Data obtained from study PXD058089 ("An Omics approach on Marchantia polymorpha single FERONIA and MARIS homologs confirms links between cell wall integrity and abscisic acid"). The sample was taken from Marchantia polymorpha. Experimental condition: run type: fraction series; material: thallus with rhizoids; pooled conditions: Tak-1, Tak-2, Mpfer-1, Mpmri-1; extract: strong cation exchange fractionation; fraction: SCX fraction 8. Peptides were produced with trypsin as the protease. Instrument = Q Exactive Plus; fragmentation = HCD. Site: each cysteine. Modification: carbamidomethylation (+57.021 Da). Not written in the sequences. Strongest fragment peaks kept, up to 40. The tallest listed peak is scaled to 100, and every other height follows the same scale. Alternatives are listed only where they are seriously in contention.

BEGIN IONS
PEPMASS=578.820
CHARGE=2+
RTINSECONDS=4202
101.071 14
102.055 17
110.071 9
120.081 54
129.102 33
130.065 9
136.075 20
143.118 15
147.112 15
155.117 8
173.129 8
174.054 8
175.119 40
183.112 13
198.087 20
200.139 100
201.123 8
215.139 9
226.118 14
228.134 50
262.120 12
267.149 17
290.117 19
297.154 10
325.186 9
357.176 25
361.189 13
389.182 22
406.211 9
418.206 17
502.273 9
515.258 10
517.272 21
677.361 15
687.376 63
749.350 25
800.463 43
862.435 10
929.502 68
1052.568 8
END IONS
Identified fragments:
175.119 → y1
418.206 → y4
517.272 → y5
687.376 → y7
800.463 → y8
929.502 → y9
228.134 → b2
357.176 → b3
200.139 → a2
102.055 → immonium E
Top hit: NIEIGIVGADR
Probability: 99%
Modifications: none | Chemical formula: C49H85N15O17 | Monoisotopic mass: 1155.6248 Da | Matched intensity: 50% | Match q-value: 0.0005 | Species: Marchantia polymorpha